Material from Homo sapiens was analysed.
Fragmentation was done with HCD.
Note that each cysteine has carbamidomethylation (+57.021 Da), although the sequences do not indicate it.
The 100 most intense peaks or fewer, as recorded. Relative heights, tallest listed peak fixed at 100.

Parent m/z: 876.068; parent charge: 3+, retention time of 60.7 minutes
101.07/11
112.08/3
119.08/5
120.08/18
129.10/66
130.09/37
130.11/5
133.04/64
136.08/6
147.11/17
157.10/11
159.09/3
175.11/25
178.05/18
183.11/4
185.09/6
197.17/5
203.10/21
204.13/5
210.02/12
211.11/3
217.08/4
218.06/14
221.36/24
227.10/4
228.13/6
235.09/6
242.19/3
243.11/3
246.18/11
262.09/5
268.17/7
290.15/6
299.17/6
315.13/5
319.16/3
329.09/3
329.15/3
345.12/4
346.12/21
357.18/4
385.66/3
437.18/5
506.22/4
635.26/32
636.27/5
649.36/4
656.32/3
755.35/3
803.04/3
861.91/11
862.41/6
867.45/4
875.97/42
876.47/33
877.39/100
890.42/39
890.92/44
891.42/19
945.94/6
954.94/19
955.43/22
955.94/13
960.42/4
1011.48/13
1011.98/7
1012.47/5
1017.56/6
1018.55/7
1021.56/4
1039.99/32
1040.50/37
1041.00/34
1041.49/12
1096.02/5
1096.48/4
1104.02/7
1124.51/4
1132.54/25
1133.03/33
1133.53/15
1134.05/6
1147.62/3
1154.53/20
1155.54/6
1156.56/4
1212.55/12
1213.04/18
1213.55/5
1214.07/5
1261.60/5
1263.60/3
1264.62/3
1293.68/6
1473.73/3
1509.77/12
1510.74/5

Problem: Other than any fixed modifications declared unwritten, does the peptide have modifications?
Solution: No, none.

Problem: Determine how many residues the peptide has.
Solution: The peptide has 23 residues.

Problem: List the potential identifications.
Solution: TTCGQGLEGPWERPPPLDESERD, 0.99

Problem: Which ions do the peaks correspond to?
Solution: y2 290.15, y4 506.22, y5 635.26, y8 960.42, y10 1154.53, y14++ 861.91, y15++ 890.42, y16++ 954.94, y17++ 1011.48, y18++ 1039.99, y19++ 1104.02, y20++ 1132.54, y20+++ 755.35, y21++ 1212.55, b2 203.10, y16-H2O++ 945.94, b2-H2O 185.09, b3-H2O 345.12, a2 175.11, internal GQG 243.11, internal QGL 299.17, internal CGQ 346.12, internal GLEG 357.18, immonium Q 101.07, immonium C(cam) 133.04, immonium W 159.09, y5 isotope 636.27, y14++ isotope 862.41, y15++ isotope 890.92, y15++ 2nd isotope 891.42, y18++ isotope 1040.50, y18++ 2nd isotope 1041.00, y18++ 3rd isotope 1041.49, y20++ isotope 1133.03, y20++ 2nd isotope 1133.53, y10 isotope 1155.54